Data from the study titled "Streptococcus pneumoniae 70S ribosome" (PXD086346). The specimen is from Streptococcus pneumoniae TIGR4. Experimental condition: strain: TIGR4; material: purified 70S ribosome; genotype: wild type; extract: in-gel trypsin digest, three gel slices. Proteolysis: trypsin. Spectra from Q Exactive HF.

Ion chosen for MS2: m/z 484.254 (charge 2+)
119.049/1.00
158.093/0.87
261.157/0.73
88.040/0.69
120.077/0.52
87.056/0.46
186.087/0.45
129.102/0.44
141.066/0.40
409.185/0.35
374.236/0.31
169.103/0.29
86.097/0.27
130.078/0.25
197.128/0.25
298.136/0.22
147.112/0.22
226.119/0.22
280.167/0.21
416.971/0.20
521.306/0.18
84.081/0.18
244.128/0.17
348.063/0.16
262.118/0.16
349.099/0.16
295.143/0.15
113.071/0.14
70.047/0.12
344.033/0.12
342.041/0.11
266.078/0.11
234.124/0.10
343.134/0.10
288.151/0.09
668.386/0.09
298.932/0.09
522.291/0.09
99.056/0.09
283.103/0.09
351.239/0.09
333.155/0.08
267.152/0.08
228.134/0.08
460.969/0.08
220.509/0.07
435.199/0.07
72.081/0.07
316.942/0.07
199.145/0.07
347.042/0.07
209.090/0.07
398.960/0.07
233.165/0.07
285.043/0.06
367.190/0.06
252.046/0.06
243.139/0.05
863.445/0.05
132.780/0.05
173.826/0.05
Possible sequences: {"NANFFINK": "99%"}
Modifications: none | Chemical formula: C45H66N12O12 | Share of listed intensity explained: 40% | Bonds covered: 6 of 7 | Protein: Oligopeptide transport ATP-binding protein AmiF (amiF, P18766) | Protein positions: 27-34 | Species: Streptococcus pneumoniae | Order not fixed by the main ion series: N1-A2
Annotation: y_1 147.112, y_2 261.157, y_3 374.236, y_4 521.306, y_5 668.386, b_2 186.087, y_1-H2O 129.102, y_2-NH3 244.128, b_3-NH3 283.103, a_1 87.056, a_2 158.093, int. ANF 333.155, int. NFF 409.185, Imm-K-NH3 84.081, Imm-L/I 86.097